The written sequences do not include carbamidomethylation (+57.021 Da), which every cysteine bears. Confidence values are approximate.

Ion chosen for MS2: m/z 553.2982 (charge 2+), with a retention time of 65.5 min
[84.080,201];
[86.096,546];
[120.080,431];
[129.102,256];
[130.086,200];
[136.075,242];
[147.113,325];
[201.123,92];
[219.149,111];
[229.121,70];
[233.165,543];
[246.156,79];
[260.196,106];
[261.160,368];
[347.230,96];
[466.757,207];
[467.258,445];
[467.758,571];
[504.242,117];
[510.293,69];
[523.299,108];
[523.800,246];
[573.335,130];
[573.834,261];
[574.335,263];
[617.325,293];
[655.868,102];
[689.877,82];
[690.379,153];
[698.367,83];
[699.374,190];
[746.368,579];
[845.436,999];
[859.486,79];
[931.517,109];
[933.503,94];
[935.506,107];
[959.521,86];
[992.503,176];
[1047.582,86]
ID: LFVELEEAR (prob. 0.99)
Formula: C50H80N12O16
Calculated monoisotopic mass: 1104.5815 Da
Mass error: +0.3 ppm
Matched intensity: 46%
Bonds covered: 6 of 8
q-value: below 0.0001
Protein: Kinesin heavy chain, putative (TGME49_273560, A0A125YU28)
Protein's organism: Toxoplasma gondii
Order not fixed by the main ion series: A8-R9
Fragment annotation:
[84.080,201] ?;
[86.096,546] Imm-L/I;
[120.080,431] Imm-F;
[129.102,256] ?;
[130.086,200] ?;
[136.075,242] ?;
[147.113,325] ?;
[201.123,92] internal VE-CO;
[219.149,111] ?;
[229.121,70] internal VE;
[233.165,543] a(2);
[246.156,79] y(2);
[260.196,106] ?;
[261.160,368] b(2);
[347.230,96] ?;
[466.757,207] ?;
[467.258,445] ?;
[467.758,571] ?;
[504.242,117] y(4);
[510.293,69] ?;
[523.299,108] ?;
[523.800,246] ?;
[573.335,130] ?;
[573.834,261] ?;
[574.335,263] ?;
[617.325,293] y(5);
[655.868,102] ?;
[689.877,82] ?;
[690.379,153] ?;
[698.367,83] ?;
[699.374,190] ?;
[746.368,579] y(6);
[845.436,999] y(7);
[859.486,79] ?;
[931.517,109] ?;
[933.503,94] ?;
[935.506,107] ?;
[959.521,86] ?;
[992.503,176] y(8);
[1047.582,86] ?

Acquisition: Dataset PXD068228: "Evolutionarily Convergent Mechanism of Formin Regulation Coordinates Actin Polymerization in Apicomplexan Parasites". Species of origin: Toxoplasma gondii ME49. Conditions of this sample: strain: ME49; extract: in-gel tryptic digest. Proteolysis: trypsin. Acquired on Orbitrap Eclipse.